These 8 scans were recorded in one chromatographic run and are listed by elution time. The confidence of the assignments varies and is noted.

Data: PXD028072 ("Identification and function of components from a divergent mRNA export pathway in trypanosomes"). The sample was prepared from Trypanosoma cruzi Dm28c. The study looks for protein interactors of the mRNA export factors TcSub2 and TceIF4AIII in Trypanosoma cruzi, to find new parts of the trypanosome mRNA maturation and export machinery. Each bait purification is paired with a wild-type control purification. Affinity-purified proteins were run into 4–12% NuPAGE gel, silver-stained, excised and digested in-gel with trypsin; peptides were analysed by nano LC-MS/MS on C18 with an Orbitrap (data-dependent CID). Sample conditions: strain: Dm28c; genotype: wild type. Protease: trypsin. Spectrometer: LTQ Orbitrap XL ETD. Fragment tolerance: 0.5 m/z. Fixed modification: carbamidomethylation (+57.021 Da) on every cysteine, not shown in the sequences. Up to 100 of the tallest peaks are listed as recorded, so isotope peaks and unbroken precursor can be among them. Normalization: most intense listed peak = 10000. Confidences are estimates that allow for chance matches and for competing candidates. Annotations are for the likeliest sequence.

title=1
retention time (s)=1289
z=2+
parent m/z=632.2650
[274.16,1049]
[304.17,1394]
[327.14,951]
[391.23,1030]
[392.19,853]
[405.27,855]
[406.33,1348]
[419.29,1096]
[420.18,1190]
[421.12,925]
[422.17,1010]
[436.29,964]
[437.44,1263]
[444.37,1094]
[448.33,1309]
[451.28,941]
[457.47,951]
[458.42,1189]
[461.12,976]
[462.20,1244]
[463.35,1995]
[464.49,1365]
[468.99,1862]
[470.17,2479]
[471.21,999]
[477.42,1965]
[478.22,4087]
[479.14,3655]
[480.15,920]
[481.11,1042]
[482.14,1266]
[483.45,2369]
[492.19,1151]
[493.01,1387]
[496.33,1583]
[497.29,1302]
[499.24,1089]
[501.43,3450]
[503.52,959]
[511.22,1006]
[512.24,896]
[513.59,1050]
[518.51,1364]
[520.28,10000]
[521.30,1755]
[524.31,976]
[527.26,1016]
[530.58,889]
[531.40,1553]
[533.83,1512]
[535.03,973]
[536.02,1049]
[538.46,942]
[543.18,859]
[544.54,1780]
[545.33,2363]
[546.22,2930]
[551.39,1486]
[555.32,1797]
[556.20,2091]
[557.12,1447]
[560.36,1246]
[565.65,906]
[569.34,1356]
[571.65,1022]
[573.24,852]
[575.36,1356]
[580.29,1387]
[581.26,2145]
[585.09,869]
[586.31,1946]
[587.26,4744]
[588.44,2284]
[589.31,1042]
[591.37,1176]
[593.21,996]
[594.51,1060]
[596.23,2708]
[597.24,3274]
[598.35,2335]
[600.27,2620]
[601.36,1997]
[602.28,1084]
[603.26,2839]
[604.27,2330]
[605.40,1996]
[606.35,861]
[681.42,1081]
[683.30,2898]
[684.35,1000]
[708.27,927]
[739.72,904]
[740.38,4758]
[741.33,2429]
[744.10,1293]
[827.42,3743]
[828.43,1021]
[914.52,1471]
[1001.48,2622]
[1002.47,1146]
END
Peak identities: no ion series assigned
Suggested sequence: none found
Precursor neutral mass: 1262.515 Da

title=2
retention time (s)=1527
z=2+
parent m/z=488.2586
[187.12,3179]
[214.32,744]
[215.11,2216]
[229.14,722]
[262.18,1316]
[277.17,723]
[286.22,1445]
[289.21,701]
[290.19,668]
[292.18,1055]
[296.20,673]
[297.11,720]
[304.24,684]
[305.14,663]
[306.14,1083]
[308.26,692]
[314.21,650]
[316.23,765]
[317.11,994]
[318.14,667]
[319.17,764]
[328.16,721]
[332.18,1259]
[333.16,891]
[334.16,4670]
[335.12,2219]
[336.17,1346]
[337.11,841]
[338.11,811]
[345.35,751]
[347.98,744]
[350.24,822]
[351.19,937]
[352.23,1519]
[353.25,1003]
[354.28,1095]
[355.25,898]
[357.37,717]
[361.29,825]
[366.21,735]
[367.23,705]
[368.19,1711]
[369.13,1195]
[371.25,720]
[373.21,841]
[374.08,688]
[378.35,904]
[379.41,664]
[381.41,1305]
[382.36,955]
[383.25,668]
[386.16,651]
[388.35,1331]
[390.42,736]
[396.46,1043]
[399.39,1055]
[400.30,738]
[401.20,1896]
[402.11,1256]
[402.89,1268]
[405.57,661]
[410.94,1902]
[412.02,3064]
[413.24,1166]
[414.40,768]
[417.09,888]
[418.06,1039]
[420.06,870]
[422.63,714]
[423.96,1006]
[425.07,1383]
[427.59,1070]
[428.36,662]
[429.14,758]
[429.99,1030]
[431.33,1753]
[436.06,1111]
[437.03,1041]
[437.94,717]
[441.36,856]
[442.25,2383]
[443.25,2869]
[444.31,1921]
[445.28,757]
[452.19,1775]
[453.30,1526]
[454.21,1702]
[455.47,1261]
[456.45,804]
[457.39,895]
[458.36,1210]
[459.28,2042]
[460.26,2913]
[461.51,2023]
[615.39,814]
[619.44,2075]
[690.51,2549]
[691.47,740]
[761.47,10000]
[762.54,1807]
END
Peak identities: y2+ (262.18), y3+ (361.29), y5+ (619.44), y6+ (690.51), y7+ (761.47), b2+ (215.11), b3+ (286.22), b4+ (357.37), b6+ (615.39), a2+ (187.12), y6+ isotope (691.47), y7+ isotope (762.54)
Suggested sequence: TLAAEEVSR
Assignment confidence: moderate
Precursor neutral mass: 974.503 Da

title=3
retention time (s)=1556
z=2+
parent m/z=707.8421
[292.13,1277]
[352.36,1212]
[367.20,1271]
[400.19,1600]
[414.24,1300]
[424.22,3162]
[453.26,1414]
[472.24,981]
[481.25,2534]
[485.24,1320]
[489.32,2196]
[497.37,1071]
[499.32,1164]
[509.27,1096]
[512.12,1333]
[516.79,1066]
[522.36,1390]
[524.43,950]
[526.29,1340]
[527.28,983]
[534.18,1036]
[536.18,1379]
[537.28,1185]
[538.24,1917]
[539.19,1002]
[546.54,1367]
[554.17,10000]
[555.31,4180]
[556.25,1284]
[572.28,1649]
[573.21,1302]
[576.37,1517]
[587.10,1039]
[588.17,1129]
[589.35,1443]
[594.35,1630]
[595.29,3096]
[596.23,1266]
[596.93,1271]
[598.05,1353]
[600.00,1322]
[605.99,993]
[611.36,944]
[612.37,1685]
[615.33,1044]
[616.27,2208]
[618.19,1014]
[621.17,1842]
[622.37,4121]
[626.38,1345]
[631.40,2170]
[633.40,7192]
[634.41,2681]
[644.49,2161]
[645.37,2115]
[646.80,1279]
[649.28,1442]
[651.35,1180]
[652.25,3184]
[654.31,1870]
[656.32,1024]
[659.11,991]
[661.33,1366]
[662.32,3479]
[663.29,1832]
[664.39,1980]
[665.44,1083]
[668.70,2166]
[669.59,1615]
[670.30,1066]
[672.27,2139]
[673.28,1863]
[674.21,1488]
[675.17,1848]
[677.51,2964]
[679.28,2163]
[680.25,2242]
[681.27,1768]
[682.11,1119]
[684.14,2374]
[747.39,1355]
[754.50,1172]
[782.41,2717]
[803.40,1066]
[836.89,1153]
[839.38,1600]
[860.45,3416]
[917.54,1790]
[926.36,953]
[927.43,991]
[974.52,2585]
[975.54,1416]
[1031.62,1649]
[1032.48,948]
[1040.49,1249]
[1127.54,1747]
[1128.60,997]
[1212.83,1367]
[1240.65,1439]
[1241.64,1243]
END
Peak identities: no ion series assigned
Suggested sequence: none found
Precursor neutral mass: 1413.670 Da

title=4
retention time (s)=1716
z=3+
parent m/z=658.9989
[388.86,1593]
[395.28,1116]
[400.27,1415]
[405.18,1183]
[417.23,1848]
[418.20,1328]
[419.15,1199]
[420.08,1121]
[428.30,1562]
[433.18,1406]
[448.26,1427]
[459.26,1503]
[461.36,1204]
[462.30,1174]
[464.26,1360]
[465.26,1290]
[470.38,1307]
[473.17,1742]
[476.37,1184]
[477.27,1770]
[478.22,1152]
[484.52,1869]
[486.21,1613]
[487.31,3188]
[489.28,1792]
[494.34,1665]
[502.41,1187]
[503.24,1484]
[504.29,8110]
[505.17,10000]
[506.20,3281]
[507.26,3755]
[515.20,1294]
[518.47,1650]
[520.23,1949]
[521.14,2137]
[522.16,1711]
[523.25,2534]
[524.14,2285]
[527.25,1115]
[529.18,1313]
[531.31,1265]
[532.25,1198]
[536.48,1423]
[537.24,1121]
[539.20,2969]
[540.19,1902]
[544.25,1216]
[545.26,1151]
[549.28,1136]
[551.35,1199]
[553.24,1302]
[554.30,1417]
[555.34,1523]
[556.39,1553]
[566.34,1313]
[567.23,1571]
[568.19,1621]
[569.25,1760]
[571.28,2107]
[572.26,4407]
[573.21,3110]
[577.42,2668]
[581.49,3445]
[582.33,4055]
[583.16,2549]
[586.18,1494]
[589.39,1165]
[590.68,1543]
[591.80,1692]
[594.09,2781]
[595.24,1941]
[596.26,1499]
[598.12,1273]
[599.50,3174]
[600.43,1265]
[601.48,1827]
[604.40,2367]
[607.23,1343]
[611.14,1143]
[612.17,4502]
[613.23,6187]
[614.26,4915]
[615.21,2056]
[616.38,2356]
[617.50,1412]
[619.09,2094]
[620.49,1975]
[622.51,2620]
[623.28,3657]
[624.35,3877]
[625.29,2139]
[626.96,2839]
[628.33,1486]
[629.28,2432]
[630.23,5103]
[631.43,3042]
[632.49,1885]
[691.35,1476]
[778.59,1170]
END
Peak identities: y5+ (507.26), y6+ (604.40), y7+ (691.35), y11++ (504.29), b6+ (582.33), b13++ (599.50)
Suggested sequence: RAAAIVAEGEAASSSPSGTSR
Assignment confidence: low
Precursor neutral mass: 1973.975 Da

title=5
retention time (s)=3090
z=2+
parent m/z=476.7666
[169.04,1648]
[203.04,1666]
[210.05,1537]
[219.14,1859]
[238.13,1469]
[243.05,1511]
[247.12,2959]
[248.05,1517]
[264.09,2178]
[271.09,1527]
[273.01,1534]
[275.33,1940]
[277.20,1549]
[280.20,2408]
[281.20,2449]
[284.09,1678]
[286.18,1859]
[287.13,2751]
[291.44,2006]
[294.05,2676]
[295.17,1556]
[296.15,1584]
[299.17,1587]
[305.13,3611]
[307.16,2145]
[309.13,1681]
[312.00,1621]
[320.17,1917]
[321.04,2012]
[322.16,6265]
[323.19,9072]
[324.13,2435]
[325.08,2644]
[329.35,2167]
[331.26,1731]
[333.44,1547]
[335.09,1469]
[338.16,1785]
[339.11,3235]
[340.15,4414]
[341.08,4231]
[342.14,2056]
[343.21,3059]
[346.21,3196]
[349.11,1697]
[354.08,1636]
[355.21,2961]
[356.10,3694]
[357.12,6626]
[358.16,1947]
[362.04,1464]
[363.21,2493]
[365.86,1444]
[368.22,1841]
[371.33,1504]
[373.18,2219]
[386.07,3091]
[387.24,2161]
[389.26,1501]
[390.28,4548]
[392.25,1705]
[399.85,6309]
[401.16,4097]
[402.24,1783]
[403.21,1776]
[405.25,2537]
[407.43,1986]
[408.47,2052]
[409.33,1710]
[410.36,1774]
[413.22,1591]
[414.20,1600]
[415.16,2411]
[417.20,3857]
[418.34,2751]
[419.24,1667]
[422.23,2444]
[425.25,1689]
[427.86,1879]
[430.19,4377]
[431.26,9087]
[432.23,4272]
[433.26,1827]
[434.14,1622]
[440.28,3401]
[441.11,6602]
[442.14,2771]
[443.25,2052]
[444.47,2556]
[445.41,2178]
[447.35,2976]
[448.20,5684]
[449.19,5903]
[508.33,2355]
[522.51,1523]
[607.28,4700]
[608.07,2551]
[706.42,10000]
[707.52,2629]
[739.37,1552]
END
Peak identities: no ion series assigned
Suggested sequence: unidentified
Precursor neutral mass: 951.519 Da

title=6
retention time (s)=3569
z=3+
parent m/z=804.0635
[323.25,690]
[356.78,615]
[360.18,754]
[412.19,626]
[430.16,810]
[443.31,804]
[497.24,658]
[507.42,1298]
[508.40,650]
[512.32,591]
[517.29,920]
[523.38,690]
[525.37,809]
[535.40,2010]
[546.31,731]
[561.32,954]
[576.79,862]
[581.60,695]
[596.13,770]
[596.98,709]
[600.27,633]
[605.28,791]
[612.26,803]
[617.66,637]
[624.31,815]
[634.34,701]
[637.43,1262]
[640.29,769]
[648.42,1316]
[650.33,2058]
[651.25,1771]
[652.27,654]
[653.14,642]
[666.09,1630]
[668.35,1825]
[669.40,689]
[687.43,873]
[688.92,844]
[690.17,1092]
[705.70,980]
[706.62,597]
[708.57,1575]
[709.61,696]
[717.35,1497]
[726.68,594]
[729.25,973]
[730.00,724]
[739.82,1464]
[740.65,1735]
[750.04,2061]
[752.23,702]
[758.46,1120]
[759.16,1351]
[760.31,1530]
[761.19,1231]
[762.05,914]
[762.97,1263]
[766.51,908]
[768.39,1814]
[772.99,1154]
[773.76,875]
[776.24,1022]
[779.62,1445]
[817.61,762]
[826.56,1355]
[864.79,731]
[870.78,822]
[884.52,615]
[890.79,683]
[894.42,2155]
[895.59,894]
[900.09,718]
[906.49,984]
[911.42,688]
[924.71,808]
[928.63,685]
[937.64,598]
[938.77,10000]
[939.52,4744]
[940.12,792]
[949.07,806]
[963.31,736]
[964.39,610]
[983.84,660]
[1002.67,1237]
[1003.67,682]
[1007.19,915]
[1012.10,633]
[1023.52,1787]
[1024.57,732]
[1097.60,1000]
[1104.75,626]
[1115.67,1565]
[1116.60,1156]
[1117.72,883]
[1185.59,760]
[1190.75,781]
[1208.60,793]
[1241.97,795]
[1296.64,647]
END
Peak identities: no ion series assigned
Suggested sequence: not identified
Precursor neutral mass: 2409.169 Da

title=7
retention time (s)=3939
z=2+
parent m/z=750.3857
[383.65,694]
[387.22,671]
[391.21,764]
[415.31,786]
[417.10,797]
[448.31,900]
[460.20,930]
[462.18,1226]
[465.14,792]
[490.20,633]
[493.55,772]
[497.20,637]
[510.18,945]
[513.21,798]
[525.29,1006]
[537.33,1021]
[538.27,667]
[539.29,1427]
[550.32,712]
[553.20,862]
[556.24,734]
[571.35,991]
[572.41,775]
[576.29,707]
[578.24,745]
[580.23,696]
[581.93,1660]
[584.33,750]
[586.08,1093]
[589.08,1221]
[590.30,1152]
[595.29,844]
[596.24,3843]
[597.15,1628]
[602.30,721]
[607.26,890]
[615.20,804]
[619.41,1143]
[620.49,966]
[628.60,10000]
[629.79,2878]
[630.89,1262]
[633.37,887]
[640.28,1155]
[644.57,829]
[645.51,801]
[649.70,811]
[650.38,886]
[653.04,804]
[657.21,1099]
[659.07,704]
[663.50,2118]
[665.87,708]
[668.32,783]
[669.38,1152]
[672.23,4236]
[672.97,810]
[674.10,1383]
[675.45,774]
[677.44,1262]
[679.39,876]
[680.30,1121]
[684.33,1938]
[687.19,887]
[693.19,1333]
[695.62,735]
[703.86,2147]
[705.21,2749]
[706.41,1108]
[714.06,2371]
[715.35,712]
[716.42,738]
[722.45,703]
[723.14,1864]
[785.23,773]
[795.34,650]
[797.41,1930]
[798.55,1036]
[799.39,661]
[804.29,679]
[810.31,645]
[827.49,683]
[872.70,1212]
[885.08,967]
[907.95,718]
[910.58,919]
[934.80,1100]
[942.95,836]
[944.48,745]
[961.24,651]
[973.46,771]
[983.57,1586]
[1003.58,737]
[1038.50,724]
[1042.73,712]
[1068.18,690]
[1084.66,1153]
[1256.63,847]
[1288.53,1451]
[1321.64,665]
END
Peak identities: no ion series assigned
Suggested sequence: unassigned
Precursor neutral mass: 1498.757 Da

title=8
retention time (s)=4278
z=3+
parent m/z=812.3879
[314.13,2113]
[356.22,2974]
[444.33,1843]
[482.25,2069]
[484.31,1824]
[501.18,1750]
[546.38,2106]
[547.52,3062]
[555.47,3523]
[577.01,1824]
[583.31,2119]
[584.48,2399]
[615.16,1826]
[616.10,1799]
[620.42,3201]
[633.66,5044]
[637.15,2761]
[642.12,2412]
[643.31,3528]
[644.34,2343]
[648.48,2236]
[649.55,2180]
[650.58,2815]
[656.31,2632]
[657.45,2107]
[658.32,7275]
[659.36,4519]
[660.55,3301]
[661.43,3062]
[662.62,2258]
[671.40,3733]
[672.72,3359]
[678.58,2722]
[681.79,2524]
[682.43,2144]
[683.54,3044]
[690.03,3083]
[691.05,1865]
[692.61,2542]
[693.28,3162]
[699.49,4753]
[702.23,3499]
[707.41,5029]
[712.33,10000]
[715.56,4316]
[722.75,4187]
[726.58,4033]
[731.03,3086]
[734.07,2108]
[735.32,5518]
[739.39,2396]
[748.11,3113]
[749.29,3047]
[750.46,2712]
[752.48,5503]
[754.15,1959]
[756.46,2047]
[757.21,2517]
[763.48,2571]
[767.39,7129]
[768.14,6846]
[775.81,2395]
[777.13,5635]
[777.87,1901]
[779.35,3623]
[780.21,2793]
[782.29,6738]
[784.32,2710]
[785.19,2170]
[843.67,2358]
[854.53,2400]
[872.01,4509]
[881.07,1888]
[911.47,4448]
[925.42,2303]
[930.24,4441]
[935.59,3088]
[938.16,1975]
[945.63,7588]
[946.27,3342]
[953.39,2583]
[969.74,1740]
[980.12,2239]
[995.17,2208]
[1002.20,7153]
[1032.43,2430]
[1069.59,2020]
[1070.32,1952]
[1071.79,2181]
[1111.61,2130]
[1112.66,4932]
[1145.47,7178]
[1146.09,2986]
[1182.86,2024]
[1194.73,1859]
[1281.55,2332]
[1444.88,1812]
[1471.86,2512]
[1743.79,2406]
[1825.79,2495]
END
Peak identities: no ion series assigned
Suggested sequence: no peptide assigned
Precursor neutral mass: 2434.142 Da